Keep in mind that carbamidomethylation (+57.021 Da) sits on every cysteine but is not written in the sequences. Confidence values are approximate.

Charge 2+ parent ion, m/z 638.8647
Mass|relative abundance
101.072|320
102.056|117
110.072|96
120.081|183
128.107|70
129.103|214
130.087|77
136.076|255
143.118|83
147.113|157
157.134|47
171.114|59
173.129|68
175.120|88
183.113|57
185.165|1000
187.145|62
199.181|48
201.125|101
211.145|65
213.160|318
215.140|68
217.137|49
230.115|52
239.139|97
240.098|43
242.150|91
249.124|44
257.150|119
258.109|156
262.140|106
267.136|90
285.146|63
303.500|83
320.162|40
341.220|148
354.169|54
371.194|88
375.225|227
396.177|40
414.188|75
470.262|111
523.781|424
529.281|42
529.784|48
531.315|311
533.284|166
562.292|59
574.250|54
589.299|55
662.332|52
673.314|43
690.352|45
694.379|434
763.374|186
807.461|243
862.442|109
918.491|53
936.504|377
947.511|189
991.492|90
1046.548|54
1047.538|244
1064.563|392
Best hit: VIQEIYGVLDK - very high, 99%
Elemental formula: C59H97N13O18 | Monoisotopic mass: 1275.7075 Da | Precursor mass error: +5.8 ppm | Share of listed intensity explained: 67% | Backbone bonds with an ion: 8 of 10 | Order not fixed by the main ion series: V1-I2, G7-V8
Ions assigned:
101.072	Imm-Q
102.056	Imm-E
129.103	y1-H2O
130.087	y1-NH3
136.076	Imm-Y
147.113	y1
185.165	a2
213.160	b2
230.115	int QE-CO
240.098	int QE-H2O
242.150	int IQ
258.109	int QE
262.140	y2
320.162	int YGV
341.220	b3
371.194	int IQE
375.225	y3
470.262	b4
523.781	y9-H2O 2+
531.315	y5
694.379	y6
807.461	y7
918.491	y8-H2O
936.504	y8
1046.548	y9-H2O
1047.538	y9-NH3
1064.563	y9

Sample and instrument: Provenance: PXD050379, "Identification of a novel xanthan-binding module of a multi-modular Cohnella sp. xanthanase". Source organism: Cohnella sp. Protease used: trypsin. Data were collected with HCD fragmentation on Q Exactive HF.